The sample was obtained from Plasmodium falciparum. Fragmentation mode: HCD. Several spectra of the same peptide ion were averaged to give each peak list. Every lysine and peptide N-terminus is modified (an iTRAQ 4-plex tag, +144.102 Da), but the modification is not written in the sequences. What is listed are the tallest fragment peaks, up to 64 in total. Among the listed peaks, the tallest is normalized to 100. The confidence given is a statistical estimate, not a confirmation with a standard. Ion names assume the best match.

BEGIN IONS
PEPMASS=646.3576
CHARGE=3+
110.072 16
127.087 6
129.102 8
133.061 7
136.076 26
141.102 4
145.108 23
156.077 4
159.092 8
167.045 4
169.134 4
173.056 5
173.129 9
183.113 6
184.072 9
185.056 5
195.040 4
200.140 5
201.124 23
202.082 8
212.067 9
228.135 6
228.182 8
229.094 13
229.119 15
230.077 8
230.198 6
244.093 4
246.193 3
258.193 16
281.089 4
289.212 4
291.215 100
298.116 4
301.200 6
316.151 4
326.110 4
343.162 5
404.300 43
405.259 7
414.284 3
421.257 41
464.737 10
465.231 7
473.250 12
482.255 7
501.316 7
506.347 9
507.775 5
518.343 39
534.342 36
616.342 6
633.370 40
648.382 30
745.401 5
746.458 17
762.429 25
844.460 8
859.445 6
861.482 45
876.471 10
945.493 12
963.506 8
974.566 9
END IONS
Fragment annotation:
- 136.076: imm Y
- 145.108: cleaved tag
- 173.129: int(SI-CO)
- 183.113: int(SI-H2O)
- 184.072: int(NS-H2O)
- 200.140: int(IN-CO)
- 201.124: int(SI)
- 202.082: int(NS)
- 228.135: int(IN)
- 229.094: int(NN)
- 229.119: int(ID)
- 230.077: int(DN)
- 230.198: a1+
- 258.193: b1+
- 291.215: y1+
- 316.151: int(SID)
- 343.162: int(IDN)
- 404.300: y2+
- 421.257: b2+
- 501.316: y3-NH3+
- 506.347: a3+
- 518.343: y3+
- 534.342: b3+
- 616.342: y4-NH3+
- 633.370: y4+
- 648.382: b4+
- 745.401: b5-NH3+
- 746.458: y5+
- 762.429: b5+
- 844.460: y6-NH3+
- 859.445: b6-NH3+
- 861.482: y6+
- 876.471: b6+
- 945.493: b7-H2O+
- 963.506: b7+
- 974.566: y7+
Peptide call: LYINNNSIDIDNLK [firm]
Calculated monoisotopic mass: 1936.0509 Da
Explained intensity: 80%
Backbone bonds with an ion: 13 of 13
Stretches of unproven order: none